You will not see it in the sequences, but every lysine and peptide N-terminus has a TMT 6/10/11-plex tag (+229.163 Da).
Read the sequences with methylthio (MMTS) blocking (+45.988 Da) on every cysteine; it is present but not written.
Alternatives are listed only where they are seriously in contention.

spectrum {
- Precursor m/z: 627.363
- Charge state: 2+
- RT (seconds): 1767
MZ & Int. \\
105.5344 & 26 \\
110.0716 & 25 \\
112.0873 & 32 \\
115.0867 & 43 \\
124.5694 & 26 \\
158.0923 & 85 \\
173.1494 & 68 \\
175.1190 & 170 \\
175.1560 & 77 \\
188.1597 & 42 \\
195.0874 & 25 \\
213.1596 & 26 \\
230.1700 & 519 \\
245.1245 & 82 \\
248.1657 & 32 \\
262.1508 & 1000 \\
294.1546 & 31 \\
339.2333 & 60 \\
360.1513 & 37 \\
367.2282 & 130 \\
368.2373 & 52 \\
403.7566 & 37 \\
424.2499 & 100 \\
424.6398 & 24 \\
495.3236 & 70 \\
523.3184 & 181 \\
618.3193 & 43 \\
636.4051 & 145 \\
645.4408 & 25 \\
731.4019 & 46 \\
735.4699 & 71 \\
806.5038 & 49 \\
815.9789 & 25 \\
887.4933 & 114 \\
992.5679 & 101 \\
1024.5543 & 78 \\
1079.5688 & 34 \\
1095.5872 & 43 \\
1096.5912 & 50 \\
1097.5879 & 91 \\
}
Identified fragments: imm. H at 110.07; imm. R-NH3 at 112.09; y1-NH3 at 158.09; y1 at 175.12; int. VI at 213.16; tag ion at 230.17; y2-NH3 at 245.12; y2 at 262.15; a1 at 339.23; y3-NH3 at 360.15; b1 at 367.23; b5^2 at 368.24; b6^2 at 403.76; b2 at 424.25; a3 at 495.32; b3 at 523.32; y6 at 618.32; b4 at 636.41; y7 at 731.40; b5 at 735.47; b6 at 806.50; y9 at 887.49; b8 at 992.57
Match: HGVIVAADSR
How sure: almost certain, 99%
Runners-up: n/a
Elemental formula: C51[13C]4H93N16[15N]O16; Intensity explained: 81%; Bonds covered: 8 of 9; Source protein: Proteasome subunit beta (PSMB5, G1T4Q9); Order taken from the database: A7-D8

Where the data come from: This sample is of Oryctolagus cuniculus origin. The study tests whether microflow LC-MS/MS can replace nanoflow LC-MS/MS for deep TMT-based proteomics, applied to rabbit left ventricular myocardium from severe daunorubicin-induced cardiomyopathy. Three daunorubicin-treated and three saline control rabbits were TMT-labelled, pooled, and analysed after 1D or 2D (high-pH fractionation) separation. Conditions of this sample: strain: New Zealand White; material: left ventricular myocardium; tmt channels: daunorubicin-treated and saline control, 3 animals each. Peptides were generated by digestion with trypsin. These are HCD spectra acquired on Q Exactive.